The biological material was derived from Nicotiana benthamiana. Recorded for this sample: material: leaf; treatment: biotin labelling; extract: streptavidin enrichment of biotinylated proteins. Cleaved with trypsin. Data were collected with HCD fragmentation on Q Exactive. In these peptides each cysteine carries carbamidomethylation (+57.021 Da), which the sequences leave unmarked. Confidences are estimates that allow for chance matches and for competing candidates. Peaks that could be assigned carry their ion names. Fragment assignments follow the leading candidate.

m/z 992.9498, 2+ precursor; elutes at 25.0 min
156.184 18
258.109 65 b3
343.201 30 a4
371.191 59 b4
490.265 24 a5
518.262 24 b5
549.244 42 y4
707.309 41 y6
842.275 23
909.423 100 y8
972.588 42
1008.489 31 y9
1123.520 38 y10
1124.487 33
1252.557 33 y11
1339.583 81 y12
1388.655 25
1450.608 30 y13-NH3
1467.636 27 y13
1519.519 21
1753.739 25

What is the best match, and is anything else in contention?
{"AADLFQSEDVTTSANQCK": "99%"}